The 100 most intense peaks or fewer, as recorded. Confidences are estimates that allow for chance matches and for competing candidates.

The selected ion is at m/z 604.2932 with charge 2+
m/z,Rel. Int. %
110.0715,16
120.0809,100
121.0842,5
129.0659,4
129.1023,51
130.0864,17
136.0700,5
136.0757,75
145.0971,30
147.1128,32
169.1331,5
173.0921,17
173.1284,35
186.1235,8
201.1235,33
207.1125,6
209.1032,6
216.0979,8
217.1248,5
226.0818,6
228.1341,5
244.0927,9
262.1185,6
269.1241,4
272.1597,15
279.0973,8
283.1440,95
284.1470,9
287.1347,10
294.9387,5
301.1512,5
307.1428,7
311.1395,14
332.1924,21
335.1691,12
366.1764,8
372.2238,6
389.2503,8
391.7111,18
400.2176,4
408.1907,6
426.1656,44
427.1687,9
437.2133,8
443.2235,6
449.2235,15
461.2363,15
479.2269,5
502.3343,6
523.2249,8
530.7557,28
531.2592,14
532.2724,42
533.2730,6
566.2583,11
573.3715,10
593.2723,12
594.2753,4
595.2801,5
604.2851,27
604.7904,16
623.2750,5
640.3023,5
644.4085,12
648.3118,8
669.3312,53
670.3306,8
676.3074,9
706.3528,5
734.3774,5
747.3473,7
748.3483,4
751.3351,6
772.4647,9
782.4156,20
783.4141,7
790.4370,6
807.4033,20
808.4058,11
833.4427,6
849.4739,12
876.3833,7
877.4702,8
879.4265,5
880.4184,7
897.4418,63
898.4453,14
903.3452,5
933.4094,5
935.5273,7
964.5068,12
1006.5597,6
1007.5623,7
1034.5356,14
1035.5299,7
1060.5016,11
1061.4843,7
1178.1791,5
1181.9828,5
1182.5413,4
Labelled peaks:
147.11 → y1+ +K
332.19 → y3+ +GQ
461.24 → y4+ +E
532.27 → y5+ +A
669.33 → y6+ +H
335.17 → y6++
782.42 → y7+ +L
391.71 → y7++
897.44 → y8+ +D
449.22 → y8++
1060.50 → y9+ +Y
530.76 → y9++
311.14 → b2+ +FY
426.17 → b3+ +D
676.31 → b5+ +LH
747.35 → b6+ +A
876.38 → b7+ +E
933.41 → b8+ +G
129.10 → y1-H2O+
130.09 → y1-NH3+
443.22 → y4-H2O+
879.43 → y8-H2O+
880.42 → y8-NH3+
283.14 → a2+
648.31 → a5+
595.28 → prec-H2O++
209.10 → int(HA)
279.10 → int(YD)
366.18 → int(DLH)
437.21 → int(DLHA)
110.07 → imm H
120.08 → imm F
136.08 → imm Y
121.08 → imm F isotope
284.15 → a2+ isotope
427.17 → b3+ isotope
531.26 → y9++ isotope
533.27 → y5+ isotope
670.33 → y6+ isotope
748.35 → b6+ isotope
783.41 → y7+ isotope
898.45 → y8+ isotope
Assignment: FYDLHAEGQK
Confidence: 99%
Mods: none
Elemental formula: C55H78N14O17
Monoisotopic mass: 1206.5669 Da
Mass error: +4.1 ppm
Intensity explained: 63%
Bond coverage: 9 of 9
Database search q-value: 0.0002
Organism: Phaffia rhodozyma
Measured neutral mass: 1206.572 Da
Apparently also in the isolation window: TAGGITINATC(+57.02)K, charge 2, m/z 603.81; its peaks: b2+ 173.09, b4+ 287.13, y2+ 307.14, b5+ 400.22, y3+ 408.19, y4+ 479.23, y5+ 593.27, y6+ 706.35, y7+ 807.40, y10+ 1034.54

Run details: Sample organism: Phaffia rhodozyma. The proteins underwent trypsin digestion. Data were collected with HCD fragmentation on Q Exactive HF-X.